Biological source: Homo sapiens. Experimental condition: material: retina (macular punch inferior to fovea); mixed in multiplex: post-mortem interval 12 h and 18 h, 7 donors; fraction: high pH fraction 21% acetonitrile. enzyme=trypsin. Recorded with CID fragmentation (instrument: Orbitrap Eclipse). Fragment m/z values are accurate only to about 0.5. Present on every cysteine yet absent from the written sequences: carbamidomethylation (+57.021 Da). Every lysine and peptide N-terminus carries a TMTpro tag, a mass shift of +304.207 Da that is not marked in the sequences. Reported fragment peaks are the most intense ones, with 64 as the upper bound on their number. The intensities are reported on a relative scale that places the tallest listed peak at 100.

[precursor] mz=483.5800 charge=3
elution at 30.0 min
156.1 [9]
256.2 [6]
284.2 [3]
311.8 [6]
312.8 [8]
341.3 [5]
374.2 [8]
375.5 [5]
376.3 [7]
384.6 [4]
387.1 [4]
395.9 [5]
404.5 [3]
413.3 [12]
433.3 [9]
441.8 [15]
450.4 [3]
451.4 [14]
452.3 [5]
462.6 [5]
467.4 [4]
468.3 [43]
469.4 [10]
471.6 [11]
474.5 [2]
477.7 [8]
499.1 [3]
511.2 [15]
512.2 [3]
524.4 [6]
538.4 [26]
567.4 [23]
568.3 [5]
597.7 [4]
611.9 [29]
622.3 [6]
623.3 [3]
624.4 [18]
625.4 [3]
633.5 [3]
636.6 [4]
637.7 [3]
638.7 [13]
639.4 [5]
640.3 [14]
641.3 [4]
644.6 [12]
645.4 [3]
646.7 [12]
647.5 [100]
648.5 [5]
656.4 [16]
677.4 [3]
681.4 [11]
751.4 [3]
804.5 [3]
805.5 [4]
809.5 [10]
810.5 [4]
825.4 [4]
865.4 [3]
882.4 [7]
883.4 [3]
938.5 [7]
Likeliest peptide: YVGGQEHFAH
ID confidence: 99%
Next best: none in contention
Mods: only the fixed ones; Molecular formula: C60[13C]7H94N16[15N]2O18; Error: +0.9 ppm; Share of listed intensity explained: 66%; Backbone bonds with an ion: 9 of 9; Organism: Homo sapiens; Measured neutral mass: 1447.718 Da; Termini: one end was not made by the enzyme; Order not fixed by the main ion series: none
Fragment matches:
156.1 [9] "y1"
256.2 [6] "unknown"
284.2 [3] "unknown"
311.8 [6] "unknown"
312.8 [8] "unknown"
341.3 [5] "unknown"
374.2 [8] "y3"
375.5 [5] "unknown"
376.3 [7] "unknown"
384.6 [4] "unknown"
387.1 [4] "unknown"
395.9 [5] "unknown"
404.5 [3] "unknown"
413.3 [12] "y7^2"
433.3 [9] "unknown"
441.8 [15] "y8^2"
450.4 [3] "unknown"
451.4 [14] "unknown"
452.3 [5] "unknown"
462.6 [5] "unknown"
467.4 [4] "unknown"
468.3 [43] "b1"
469.4 [10] "b1+i"
471.6 [11] "unknown"
474.5 [2] "unknown"
477.7 [8] "prec-18^3"
499.1 [3] "unknown"
511.2 [15] "y4"
512.2 [3] "y4+i"
524.4 [6] "unknown"
538.4 [26] "b7^2"
567.4 [23] "b2"
568.3 [5] "b2+i"
597.7 [4] "unknown"
611.9 [29] "b8^2"
622.3 [6] "y5-18"
623.3 [3] "y5-18+i"
624.4 [18] "b3"
625.4 [3] "b3+i"
633.5 [3] "unknown"
636.6 [4] "unknown"
637.7 [3] "unknown"
638.7 [13] "unknown"
639.4 [5] "unknown"
640.3 [14] "y5"
641.3 [4] "y5+i"
644.6 [12] "unknown"
645.4 [3] "unknown"
646.7 [12] "unknown"
647.5 [100] "b9^2"
648.5 [5] "unknown"
656.4 [16] "unknown"
677.4 [3] "unknown"
681.4 [11] "b4"
751.4 [3] "y6-17"
804.5 [3] "unknown"
805.5 [4] "unknown"
809.5 [10] "b5"
810.5 [4] "b5+i"
825.4 [4] "y7"
865.4 [3] "unknown"
882.4 [7] "y8"
883.4 [3] "y8+i"
938.5 [7] "b6"